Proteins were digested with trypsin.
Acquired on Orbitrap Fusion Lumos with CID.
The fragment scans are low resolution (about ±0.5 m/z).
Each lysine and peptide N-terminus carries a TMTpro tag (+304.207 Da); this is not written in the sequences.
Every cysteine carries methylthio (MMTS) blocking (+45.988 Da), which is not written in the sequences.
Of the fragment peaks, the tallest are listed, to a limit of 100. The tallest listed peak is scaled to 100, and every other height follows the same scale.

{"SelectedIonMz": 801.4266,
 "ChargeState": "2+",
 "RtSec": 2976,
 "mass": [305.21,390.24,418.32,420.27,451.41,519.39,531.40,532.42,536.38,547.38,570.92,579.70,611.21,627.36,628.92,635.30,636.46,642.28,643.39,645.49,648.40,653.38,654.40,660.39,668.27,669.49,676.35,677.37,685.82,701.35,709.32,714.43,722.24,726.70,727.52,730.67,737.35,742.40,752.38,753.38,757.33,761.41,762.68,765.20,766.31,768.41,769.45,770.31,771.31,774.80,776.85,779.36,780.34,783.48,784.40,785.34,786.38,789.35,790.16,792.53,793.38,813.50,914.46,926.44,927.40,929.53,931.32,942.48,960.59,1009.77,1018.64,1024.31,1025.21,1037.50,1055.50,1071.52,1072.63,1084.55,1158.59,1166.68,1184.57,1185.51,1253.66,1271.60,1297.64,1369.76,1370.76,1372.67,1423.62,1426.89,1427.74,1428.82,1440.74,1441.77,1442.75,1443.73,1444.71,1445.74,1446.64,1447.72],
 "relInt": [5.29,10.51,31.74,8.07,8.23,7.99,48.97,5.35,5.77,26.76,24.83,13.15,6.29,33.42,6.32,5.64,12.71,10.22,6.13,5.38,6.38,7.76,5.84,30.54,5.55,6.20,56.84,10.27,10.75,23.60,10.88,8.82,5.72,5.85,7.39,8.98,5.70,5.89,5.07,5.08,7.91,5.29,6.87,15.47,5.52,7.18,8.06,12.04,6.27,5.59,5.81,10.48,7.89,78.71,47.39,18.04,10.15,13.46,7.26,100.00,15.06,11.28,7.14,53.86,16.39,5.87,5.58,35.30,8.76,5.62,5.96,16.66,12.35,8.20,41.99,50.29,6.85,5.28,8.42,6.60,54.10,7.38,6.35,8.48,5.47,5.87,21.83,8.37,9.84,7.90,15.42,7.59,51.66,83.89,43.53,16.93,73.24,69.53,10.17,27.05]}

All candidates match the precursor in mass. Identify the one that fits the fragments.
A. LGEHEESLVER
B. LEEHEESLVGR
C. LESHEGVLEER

Option B: LEEHEESLVGR. Matches (b and y ions) = 4 for A, 21 for B and 8 for C.

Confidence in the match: 99%
Peak assignments: 390.24 a1 | 418.32 b1 | 519.39 a2 | 531.40 y5 | 532.42 y5 isotope | 547.38 b2 | 636.46 b8²⁺ | 642.28 y6-H2O | 648.40 a3 | 660.39 y6 | 676.35 b3 | 677.37 b3 isotope | 714.43 b10²⁺ | 789.35 y7 | 790.16 y7 isotope | 792.53 p-H2O²⁺ | 813.50 b4 | 914.46 a5 | 926.44 y8 | 927.40 y8 isotope | 942.48 b5 | 1037.50 y9-H2O | 1055.50 y9 | 1071.52 b6 | 1072.63 b6 isotope | 1158.59 b7 | 1184.57 y10 | 1185.51 y10 isotope | 1253.66 b8-H2O | 1271.60 b8 | 1370.76 b9 | 1427.74 b10 | 1428.82 b10 isotope